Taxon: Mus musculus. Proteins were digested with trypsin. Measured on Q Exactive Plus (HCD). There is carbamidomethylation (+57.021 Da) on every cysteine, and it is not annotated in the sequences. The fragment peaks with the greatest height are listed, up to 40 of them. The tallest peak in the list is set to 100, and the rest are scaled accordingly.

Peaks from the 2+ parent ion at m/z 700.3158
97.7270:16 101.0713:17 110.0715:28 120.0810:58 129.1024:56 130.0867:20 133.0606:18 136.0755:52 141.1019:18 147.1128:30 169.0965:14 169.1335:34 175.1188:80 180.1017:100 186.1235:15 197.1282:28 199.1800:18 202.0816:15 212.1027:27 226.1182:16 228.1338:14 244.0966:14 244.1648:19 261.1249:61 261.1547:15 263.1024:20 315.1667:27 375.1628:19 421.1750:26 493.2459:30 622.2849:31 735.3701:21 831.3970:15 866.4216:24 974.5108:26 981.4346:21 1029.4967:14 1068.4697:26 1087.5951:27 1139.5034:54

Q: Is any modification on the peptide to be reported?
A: Yes, the peptide is modified: oxidation on M2.

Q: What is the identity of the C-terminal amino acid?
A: K = lysine.

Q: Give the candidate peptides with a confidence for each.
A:
1. LM[Oxidation]ASDMIESCVK	99%

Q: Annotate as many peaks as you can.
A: y1-H2O 129.1024 | y1-NH3 130.0867 | y1 147.1128 | b2-CH4SO 197.1282 | b2 261.1249 | y4 493.2459 | y5 622.2849 | y6 735.3701 | y7 866.4216 | y8 981.4346 | y9 1068.4697 | y10 1139.5034

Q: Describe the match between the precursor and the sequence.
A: The deviation from the calculated m/z of 700.3169 is -1.6 ppm.

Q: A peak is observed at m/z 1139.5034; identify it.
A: At m/z 1139.5034: y10, corresponding to the last 10 residues (ASDMIESCVK), charge 1+.

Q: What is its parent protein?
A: Calcium-dependent secretion activator 1 (Cadps, Q80TJ1), residues 1100 to 1111.